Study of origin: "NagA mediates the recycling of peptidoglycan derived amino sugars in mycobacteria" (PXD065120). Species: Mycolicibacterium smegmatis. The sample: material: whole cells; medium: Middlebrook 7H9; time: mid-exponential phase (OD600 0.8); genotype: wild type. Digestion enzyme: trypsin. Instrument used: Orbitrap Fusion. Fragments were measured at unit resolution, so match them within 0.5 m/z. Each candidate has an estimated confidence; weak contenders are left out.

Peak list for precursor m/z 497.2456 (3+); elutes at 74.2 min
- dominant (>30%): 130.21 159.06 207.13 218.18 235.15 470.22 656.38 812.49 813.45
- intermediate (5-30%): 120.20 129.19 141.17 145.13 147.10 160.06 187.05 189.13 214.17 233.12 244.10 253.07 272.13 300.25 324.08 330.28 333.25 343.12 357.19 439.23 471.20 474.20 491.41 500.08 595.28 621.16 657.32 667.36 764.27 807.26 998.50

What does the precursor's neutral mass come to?
Taking the proton mass 1.00728 off the m/z and then multiplying by 3 gives 1488.715 Da.

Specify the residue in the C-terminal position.
That is lysine (K).

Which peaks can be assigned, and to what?
y1 +K 147.10
y2 +A 218.18
y3 +D 333.25
y4 +H 470.22
y5 +W 656.38
y7 +GV 812.49
y8 +W 998.50
y8++ 500.08
b2 +GS 145.13
y1-H2O 129.19
b3-H2O 214.17
b5-H2O 474.20
imm. F 120.20
imm. W 159.06
y4 iso1 471.20
y5 iso1 657.32
y7 iso1 813.45

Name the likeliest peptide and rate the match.
GSSFLWGVWHDAK
Confidence: secure
Also possible: none

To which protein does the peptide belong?
Flavin-containing monooxygenase FMO (MSMEI_1641, I7FGZ2), residues 385 to 397.